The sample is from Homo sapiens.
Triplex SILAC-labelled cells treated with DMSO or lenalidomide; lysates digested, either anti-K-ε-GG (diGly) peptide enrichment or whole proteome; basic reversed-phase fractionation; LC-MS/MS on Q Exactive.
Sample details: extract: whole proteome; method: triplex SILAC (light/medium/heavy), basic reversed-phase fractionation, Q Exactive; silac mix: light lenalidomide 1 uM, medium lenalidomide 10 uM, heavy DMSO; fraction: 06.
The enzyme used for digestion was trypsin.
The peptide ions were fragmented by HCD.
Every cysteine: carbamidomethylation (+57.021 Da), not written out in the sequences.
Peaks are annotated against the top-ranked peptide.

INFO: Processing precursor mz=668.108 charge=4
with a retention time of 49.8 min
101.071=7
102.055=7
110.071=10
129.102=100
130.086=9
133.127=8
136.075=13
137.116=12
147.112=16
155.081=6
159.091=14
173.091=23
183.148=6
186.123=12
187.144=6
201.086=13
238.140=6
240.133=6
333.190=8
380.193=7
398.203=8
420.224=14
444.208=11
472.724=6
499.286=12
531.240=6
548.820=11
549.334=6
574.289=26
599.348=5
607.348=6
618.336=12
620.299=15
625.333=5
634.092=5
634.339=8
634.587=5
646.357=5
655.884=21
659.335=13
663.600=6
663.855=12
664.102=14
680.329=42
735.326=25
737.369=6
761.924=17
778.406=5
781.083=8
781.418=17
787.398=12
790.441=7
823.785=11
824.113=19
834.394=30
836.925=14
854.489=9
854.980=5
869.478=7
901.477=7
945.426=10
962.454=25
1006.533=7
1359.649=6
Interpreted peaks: [(129.10, "y1-H2O"), (680.33, "y12++"), (834.39, "y7"), (574.29, "y10++"), (735.33, "y6"), (962.45, "y8"), (173.09, "a2"), (655.88, "b12++"), (824.11, "y22+++ isotope"), (781.42, "y21+++ isotope"), (761.92, "b14++"), (147.11, "y1"), (620.30, "y5"), (420.22, "y3"), (664.10, "parent-NH3++++ isotope"), (159.09, "W immonium"), (836.93, "y15++"), (659.34, "b6"), (201.09, "b2"), (499.29, "b9++"), (787.40, "y14++"), (663.86, "parent-NH3++++"), (186.12, "GK internal"), (548.82, "b10++"), (444.21, "b4"), (823.79, "y22+++"), (945.43, "y8-NH3"), (854.49, "b16++"), (130.09, "y1-NH3"), (781.08, "y21+++"), (333.19, "y2"), (398.20, "PDGK internal"), (102.06, "E immonium"), (101.07, "Q immonium"), (869.48, "b8"), (790.44, "b15++"), (1359.65, "y12"), (472.72, "y8-H2O++"), (531.24, "b5"), (663.60, "parent-H2O++++"), (599.35, "b11++")]
Putative peptide: AEKDSKPIKVTLPDGKQVDAESWK (prob. 0.99)
Elemental formula: C118H193N31O39
Share of listed intensity explained: 80%
Cleavages seen: 19 of 23
Protein match: Threonine--tRNA ligase 1, cytoplasmic (TARS1, P26639)
Position in protein: 76-99
Precursor neutral mass: 2668.403 Da
Stretches of unproven order: A1-E2, P7-I8, P13-D14, A20-E21